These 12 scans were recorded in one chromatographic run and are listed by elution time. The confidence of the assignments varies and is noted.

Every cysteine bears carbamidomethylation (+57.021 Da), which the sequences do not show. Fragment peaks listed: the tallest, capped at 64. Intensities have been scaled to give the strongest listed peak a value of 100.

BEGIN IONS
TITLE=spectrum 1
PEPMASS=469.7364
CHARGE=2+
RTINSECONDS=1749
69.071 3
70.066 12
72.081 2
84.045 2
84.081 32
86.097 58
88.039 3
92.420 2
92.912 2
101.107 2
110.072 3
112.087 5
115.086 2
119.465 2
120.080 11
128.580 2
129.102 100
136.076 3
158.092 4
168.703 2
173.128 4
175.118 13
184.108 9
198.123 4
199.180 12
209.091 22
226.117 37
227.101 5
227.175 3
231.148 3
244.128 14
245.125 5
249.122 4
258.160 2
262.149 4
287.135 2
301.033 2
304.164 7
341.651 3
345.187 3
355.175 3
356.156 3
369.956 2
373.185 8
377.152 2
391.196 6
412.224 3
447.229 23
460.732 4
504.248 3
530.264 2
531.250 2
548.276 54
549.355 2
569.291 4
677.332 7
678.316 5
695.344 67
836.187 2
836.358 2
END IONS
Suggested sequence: not identified

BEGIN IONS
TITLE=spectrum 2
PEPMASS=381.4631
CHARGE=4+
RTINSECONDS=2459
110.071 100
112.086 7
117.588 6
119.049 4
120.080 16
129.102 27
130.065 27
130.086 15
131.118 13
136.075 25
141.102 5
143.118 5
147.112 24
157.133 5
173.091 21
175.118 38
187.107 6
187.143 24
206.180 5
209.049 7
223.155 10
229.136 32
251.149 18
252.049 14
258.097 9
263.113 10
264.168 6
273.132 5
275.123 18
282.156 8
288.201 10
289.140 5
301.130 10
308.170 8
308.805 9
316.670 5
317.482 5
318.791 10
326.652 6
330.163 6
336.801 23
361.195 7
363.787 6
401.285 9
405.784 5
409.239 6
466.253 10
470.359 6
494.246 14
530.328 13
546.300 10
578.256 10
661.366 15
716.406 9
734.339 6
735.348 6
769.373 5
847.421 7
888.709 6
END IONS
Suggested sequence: not identified

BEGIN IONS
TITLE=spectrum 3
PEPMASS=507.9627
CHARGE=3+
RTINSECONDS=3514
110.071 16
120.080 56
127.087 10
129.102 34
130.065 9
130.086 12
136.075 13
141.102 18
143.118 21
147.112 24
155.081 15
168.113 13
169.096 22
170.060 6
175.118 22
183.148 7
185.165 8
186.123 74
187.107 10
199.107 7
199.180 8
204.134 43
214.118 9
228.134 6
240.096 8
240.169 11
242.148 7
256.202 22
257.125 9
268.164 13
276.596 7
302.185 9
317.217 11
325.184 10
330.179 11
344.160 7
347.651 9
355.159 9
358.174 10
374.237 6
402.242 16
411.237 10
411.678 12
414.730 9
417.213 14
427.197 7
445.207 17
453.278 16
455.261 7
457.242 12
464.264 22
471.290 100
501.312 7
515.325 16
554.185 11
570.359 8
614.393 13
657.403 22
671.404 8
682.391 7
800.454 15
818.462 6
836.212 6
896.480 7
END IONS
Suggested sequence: no reliable match

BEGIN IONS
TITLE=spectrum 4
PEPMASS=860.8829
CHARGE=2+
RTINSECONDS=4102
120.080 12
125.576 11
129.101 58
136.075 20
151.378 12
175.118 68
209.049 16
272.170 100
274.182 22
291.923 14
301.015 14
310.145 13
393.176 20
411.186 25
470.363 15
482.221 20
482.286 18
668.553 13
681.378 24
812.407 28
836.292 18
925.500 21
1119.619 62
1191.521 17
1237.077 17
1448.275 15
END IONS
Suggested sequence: unknown

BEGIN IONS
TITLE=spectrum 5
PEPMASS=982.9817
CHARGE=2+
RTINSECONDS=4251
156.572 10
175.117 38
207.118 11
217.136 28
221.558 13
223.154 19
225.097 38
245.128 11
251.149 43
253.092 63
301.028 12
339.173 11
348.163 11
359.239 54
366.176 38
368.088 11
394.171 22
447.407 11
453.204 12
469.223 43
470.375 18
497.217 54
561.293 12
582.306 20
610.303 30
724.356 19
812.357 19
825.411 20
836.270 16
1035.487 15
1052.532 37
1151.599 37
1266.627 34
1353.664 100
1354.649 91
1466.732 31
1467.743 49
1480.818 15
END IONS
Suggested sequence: none found

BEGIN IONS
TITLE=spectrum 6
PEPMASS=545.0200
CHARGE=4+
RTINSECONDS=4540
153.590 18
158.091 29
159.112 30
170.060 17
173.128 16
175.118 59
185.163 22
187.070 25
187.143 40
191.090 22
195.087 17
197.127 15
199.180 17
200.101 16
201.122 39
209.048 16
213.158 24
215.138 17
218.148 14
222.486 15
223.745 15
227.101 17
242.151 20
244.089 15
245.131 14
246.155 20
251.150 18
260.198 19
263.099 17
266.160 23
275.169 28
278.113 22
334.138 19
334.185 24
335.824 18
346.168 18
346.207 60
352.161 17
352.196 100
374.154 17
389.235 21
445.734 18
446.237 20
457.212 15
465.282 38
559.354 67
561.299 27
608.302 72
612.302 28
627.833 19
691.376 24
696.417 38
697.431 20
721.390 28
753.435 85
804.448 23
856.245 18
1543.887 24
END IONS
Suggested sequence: no peptide assigned
Several fragments fit a peptide of similar m/z: LTHIPEIVEYNIGHSIIAR, 4+, precursor 544.55. Ions: y1 at 175.118, b2 at 215.138, y2 at 246.155, b3 at 352.196, b4 at 465.282, y5 at 559.354, b6 at 691.376, y6 at 696.417, y7 at 753.435

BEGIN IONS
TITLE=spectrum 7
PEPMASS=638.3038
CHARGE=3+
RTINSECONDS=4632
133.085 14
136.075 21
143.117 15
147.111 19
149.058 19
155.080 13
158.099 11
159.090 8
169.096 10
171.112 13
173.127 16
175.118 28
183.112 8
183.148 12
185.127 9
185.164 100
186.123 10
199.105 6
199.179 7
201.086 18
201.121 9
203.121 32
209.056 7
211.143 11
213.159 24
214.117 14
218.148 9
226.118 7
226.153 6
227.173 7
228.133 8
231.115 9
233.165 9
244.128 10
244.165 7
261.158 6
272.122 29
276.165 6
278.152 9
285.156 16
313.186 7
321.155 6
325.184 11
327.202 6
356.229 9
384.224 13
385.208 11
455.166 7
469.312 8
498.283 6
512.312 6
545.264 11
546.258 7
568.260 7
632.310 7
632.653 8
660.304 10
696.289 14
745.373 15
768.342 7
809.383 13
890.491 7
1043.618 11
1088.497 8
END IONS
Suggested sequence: no confident match

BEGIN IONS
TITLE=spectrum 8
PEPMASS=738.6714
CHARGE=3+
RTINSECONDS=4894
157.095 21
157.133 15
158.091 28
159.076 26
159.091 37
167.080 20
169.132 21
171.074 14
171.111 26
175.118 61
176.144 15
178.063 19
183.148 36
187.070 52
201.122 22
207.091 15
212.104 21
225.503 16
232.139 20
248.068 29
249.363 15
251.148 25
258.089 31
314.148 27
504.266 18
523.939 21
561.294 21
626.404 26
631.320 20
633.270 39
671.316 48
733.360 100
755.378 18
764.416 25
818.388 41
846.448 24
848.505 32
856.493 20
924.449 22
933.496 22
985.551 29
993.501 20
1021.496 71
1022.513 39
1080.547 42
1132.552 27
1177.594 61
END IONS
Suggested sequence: LHESFGFSCQPCLFDLEK
Chance of being right: 0.90
Monoisotopic mass: 2212.9922 Da
Matched peaks: b2 at 251.148, y4 at 504.266, b6 at 671.316, y6 at 764.416, b7 at 818.388, y7 at 924.449, y8 at 1021.496, y9-17 at 1132.552

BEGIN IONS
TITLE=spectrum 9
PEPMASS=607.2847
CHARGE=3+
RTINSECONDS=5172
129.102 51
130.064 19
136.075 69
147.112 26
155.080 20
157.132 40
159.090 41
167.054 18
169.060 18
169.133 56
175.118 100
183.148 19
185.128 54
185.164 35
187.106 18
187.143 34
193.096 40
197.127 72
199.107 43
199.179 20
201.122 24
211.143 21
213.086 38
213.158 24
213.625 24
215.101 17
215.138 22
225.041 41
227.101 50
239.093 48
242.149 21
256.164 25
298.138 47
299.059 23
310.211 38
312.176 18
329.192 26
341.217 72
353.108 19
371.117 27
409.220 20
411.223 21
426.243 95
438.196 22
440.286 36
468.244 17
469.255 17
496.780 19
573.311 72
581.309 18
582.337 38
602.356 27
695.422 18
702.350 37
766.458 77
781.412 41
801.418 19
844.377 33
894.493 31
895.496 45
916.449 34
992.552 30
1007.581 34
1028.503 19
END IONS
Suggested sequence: unknown
Several fragments fit a peptide of similar m/z: VIQVIGPVVDVEFPPGR, 3+, precursor 607.68. Ions: y1 at 175.118, b2 at 213.158, y3 at 329.192, b3 at 341.217, y4 at 426.243, b4 at 440.286, y5 at 573.311, y8 at 916.449

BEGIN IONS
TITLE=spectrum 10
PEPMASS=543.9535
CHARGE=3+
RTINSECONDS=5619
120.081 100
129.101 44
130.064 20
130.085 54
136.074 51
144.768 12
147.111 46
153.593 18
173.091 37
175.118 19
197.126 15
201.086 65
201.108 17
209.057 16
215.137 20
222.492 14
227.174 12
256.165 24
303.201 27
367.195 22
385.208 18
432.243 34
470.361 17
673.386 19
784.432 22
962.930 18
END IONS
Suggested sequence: AEEIAALMQQIEGVK
Chance of being right: 0.90
Monoisotopic mass: 1628.8444 Da
Matched peaks: y1-18 at 129.101, y1-17 at 130.085, y1 at 147.111, a2 at 173.091, b2 at 201.086, IAA internal at 256.165, y3 at 303.201, EIAA internal at 385.208, y4 at 432.243, y6 at 673.386

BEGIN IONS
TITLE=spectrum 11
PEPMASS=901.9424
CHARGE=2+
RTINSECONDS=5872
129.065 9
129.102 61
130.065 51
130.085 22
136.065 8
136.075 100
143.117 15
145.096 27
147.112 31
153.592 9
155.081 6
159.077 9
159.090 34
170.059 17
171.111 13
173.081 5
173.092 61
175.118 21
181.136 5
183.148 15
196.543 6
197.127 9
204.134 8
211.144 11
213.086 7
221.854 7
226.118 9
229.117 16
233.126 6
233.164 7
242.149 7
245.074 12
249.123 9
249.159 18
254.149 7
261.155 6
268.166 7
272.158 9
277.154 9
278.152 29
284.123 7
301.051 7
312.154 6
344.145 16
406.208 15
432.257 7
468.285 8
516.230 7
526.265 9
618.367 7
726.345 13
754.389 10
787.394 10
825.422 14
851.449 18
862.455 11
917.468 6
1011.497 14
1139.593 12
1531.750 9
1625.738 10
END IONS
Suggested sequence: unknown

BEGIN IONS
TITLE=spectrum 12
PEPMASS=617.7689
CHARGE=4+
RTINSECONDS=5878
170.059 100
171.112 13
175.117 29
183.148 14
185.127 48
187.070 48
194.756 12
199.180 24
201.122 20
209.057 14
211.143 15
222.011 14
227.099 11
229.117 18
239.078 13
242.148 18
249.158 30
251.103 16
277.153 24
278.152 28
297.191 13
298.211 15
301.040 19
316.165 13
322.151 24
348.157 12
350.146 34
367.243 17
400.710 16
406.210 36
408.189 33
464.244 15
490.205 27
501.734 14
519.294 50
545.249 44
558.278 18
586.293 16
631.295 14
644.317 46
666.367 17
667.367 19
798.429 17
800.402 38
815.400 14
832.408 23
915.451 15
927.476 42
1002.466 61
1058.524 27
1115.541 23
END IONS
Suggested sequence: no reliable match
Several fragments fit a peptide of similar m/z: LDLKAEQEMLALLSDGVVHCTK, 4+, precursor 618.32. Ions: b2 at 229.117, y3 at 408.189, y4 at 545.249, y5 at 644.317, b8 at 927.476, y9 at 1002.466, b9 at 1058.524

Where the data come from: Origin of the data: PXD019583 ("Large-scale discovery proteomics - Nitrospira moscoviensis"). The sample was prepared from Nitrospira moscoviensis. Recorded for this sample: run type: fraction series; strain: M-1; genome: NZ_CP011801.1; material: cells; medium: NOB mineral salts medium with nitrite; setting: membrane bioreactor, steady state; extract: soluble protein fraction, high pH reversed-phase fractionated; fraction: high pH fraction 6. Proteins were proteolysed with trypsin. Instrument for these spectra: Q Exactive.